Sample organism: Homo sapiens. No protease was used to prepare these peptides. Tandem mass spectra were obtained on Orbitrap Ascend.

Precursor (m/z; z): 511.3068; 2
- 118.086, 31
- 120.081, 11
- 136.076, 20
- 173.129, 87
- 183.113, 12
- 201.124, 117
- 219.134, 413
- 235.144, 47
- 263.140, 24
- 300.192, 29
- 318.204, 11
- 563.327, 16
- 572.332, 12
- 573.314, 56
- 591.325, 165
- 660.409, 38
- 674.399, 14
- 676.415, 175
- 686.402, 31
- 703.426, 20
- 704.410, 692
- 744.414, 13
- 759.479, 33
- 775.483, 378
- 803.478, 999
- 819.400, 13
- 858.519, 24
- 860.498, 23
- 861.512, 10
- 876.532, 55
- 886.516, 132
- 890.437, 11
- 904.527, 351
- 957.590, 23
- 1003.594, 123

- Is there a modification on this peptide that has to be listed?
  No, there is none to report.

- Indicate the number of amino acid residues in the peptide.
  A total of 9 residues.

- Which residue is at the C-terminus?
  Valine, written V.

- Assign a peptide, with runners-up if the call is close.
  1) RLFSSIVTV (99%)

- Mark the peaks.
  118.086 -> y1; 120.081 -> Imm-F; 201.124 -> y2-H2O; 219.134 -> y2; 300.192 -> y3-H2O; 318.204 -> y3; 563.327 -> a5; 573.314 -> b5-H2O; 591.325 -> b5; 676.415 -> a6; 686.402 -> b6-H2O; 704.410 -> b6; 775.483 -> a7; 803.478 -> b7; 876.532 -> a8; 886.516 -> b8-H2O; 904.527 -> b8

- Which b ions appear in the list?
  b5, b6, b7 and b8.

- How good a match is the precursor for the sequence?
  The expected m/z is 511.3057, making the error +2.2 ppm.

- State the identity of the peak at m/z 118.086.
  The identity of the m/z 118.086 peak is y1: the last residue (V), charge 1+.

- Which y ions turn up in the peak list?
  y1, y2 and y3.